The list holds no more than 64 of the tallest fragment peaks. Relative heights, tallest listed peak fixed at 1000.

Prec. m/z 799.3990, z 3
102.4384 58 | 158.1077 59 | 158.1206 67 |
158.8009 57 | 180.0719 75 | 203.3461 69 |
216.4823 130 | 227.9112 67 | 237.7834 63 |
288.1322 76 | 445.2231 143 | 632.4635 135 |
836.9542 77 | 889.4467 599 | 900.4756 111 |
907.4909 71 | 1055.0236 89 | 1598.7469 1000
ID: TWTQTYKEQVLEPMLNGTEK
Match probability: 0.60
Other candidates: other, probability 0.40
Observed mass: 2395.175 Da
Fragment annotation:
889.4467	y8
445.2231	y8^2
1055.0236	y18^2
288.1322	b2

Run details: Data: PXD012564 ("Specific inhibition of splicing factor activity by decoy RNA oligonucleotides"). The material is from Homo sapiens. Recorded for this sample: strain: HEK293; material: nuclear extract; extract: biotinylated RNA oligonucleotide pull-down. For digestion, trypsin was used. Instrument of acquisition: Q Exactive. The peak lists were processed by MaxQuant, which moves fragments of known charge to their 1+ m/z.